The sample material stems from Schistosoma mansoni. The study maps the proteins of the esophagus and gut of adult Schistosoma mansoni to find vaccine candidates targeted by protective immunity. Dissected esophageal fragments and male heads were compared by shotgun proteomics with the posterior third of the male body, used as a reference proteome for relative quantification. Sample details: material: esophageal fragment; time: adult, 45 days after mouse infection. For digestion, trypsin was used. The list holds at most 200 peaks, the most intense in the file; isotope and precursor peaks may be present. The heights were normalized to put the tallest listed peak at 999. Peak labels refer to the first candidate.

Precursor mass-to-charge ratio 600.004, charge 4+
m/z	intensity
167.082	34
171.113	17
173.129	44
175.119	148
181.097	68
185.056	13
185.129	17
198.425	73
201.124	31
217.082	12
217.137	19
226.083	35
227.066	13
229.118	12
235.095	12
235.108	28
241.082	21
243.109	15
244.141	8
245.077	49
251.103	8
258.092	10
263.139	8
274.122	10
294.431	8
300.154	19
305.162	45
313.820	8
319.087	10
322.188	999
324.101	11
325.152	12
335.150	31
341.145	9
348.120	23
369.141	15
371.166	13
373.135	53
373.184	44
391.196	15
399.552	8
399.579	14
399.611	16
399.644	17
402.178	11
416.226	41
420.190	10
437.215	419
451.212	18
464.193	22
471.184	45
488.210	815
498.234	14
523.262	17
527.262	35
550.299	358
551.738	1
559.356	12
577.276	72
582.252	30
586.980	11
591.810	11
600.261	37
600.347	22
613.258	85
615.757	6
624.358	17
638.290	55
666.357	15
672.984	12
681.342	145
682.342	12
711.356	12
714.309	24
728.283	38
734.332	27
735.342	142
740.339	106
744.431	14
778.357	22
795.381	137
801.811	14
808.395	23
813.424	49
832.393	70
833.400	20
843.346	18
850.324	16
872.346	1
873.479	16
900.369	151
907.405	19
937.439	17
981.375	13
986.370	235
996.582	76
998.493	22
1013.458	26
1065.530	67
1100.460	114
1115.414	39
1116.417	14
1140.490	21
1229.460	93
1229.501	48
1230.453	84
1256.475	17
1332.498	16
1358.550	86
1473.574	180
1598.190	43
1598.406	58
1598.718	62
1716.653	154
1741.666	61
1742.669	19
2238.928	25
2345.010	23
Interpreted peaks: 175.119 y1, 322.188 y2, 437.215 y3, 550.299 y4, 681.342 y5, 795.381 y6, 244.141 b2, 373.184 b3, 488.210 b4, 714.309 b6, 1100.460 b9, 1229.501 b10, 1358.550 b11, 1473.574 b12, 801.811 b13++, 1716.653 b14, 305.162 y2-NH3, 420.190 y3-NH3, 778.357 y6-NH3, 907.405 y7-NH3, 471.184 b4-NH3, 728.283 b12-H2O++, 850.324 b14-NH3++, 201.124 ID-CO internal, 217.082 SE internal, 227.066 ED-H2O internal, 229.118 ID internal, 245.077 ED internal, 498.234 DPER internal, 613.258 PERDD internal, 682.342 y5 isotope
Ranking: {"RSEDPERDDEEDENMIDFR": 0.99}
Formula: C95H145N29O42S | Theoretical neutral mass: 2395.9823 Da | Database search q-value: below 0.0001 | Observed mass: 2395.987 Da | Residues the ladder does not order: R1-S2, P5-E6, R7-D9
Looks chimeric with: GEIC[+57.0215]YLEC[+57.0215]R [z=2] - 300.154 b3, 335.150 y2, 464.193 y3, 577.276 y4, 740.339 y5, 900.369 y6, 1013.458 y7